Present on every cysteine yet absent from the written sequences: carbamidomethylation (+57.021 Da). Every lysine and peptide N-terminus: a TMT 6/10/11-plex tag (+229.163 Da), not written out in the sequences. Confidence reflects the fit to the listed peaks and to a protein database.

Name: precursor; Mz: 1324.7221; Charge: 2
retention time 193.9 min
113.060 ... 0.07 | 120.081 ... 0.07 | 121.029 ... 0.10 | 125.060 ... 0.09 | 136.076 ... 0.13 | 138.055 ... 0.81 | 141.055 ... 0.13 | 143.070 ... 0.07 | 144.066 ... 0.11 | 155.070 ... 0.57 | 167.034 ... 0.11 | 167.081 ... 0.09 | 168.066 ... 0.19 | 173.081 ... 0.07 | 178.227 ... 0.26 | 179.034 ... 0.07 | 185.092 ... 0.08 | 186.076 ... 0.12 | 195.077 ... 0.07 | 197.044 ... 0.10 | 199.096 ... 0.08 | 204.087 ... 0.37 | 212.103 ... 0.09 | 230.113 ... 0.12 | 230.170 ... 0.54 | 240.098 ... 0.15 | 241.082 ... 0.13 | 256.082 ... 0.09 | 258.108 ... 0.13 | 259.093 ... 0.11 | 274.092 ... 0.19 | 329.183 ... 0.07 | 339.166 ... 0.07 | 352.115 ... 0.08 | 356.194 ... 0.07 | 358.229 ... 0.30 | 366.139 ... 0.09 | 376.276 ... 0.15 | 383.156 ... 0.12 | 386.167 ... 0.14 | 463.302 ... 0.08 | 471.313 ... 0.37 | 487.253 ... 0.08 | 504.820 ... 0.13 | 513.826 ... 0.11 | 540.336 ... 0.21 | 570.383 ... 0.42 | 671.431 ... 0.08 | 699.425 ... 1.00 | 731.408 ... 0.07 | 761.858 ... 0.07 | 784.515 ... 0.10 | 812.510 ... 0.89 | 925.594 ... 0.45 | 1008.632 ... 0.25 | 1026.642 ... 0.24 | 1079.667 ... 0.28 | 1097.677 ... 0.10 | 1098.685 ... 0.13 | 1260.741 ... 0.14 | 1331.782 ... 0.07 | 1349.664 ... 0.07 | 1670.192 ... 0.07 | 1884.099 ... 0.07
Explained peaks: 358.23 b1 | 471.31 b2 | 570.38 b3 | 699.43 b4 | 812.51 b5 | 925.59 b6 | 1026.64 b7 | 1097.68 b8 | 1260.74 b9 | 1331.78 b10 | 258.11 y2-18 | 259.09 y2-17 | 386.17 y3-18 | 1008.63 b7-18 | 1079.67 b8-18 | 671.43 a4 | 784.52 a5 | 212.10 int(TQ-18) | 230.11 int(TQ) | 329.18 int(TQV) | 356.19 int(QVQ) | 136.08 Y immonium | 230.17 whole tag | 1098.69 b8+i
Best candidate: QIVEILTAYASAVGIGTTQVQQE [highly likely]
Mass error: +0.9 ppm | Bonds covered: 10 of 22 | Protein's organism: Mus musculus | Measured neutral mass: 2647.430 Da

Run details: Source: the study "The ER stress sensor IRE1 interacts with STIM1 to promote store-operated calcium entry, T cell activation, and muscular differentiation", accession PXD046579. The biological material was derived from Mus musculus. Phosphoproteomic comparison of IRE1 knockout mouse embryonic fibroblasts with knockout cells re-expressing HA-tagged IRE1, grown in 25 mM glucose medium. Biological replicates of both genotypes were TMT-labelled, pooled and analysed in a single multiplexed run after phosphopeptide enrichment. Sample details: strain: mouse embryonic fibroblasts; material: cells; medium: 25 mM glucose medium; extract: Fe-NTA phosphopeptide enrichment; mixed genotypes: IRE1 knockout and IRE1 knockout with IRE1-HA re-expression. Proteins were proteolysed with trypsin. Instrument and fragmentation method: Orbitrap Fusion Lumos, HCD.